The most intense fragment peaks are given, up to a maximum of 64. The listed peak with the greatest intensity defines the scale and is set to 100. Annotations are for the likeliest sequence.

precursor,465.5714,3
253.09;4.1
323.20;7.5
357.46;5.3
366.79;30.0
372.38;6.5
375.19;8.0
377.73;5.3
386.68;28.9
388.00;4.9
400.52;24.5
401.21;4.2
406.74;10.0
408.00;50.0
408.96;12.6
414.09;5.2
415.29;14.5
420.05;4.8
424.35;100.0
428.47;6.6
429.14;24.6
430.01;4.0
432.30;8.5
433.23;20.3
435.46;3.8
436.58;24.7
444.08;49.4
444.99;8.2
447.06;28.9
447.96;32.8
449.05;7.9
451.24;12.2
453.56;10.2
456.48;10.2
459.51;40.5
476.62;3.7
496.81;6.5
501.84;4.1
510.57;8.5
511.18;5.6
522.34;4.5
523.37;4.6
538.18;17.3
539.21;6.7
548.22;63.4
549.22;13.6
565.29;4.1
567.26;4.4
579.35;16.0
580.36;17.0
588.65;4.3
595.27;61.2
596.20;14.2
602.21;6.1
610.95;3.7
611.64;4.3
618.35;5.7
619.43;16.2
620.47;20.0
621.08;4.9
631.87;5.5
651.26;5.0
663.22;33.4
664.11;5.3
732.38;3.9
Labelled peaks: {"y(7)^2+": 424.35, "b(2)": 548.22, "y(5)": 595.27, "p-H2O^3+": 459.51, "b(3)": 663.22, "y(6)^2+": 366.79, "b(5)^2+": 429.14, "b(4)^2+": 400.52, "b(1)": 433.23, "y(4)": 538.18, "y(7)-H2O^2+": 415.29, "y(5) M+1": 596.20, "b(2) M+1": 549.22, "b(6)^2+": 510.57, "y(3)": 375.19, "y(4) M+1": 539.21, "b(3) M+1": 664.11, "b(7)^2+": 567.26, "y(6)": 732.38}
Sequence: [+304.2071]-QDDHGYISR
Conf.: confident, 99%
Other possibilities: none
Formula: C53[13C]7H92N16[15N]2O20
Mass error: +0.9 ppm
Cleavages seen: 7 of 8
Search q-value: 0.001
Protein: Alpha-crystallin A chain (CRYAA, P02489)
Taxon: Homo sapiens
Precursor neutral mass: 1393.692 Da

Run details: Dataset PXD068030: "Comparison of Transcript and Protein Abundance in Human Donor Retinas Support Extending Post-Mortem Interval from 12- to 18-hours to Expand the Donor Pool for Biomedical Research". Sample organism: Homo sapiens. Recorded for this sample: material: retina (macular punch inferior to fovea); mixed in multiplex: post-mortem interval 12 h and 18 h, 7 donors; fraction: high pH fraction 24% acetonitrile. The digest was prepared with trypsin. Recorded with CID fragmentation (instrument: Orbitrap Eclipse). Fragment tolerance: 0.5 m/z.